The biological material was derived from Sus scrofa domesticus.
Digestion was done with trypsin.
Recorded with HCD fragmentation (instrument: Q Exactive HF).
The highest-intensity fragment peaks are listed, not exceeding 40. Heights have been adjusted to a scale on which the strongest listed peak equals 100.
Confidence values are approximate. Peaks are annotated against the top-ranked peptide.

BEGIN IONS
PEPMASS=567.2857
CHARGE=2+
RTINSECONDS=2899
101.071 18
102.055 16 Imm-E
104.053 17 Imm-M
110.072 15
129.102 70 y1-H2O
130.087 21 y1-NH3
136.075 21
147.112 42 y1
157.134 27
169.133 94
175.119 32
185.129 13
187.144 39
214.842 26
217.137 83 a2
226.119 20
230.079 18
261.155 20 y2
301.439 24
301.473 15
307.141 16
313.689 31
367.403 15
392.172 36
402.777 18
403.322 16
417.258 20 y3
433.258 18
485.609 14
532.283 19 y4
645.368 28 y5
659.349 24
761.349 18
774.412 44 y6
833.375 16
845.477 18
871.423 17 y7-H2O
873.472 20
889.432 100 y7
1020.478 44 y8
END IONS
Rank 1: LMDELDRNK [confident]
Theoretical neutral mass: 1132.5547 Da | Error: +1.9 ppm | Cleavages seen: 8 of 8 | Protein: Protein S100 (S100A6, A0A8D1WLC3) | Taxon: Sus scrofa | Measured neutral mass: 1132.557 Da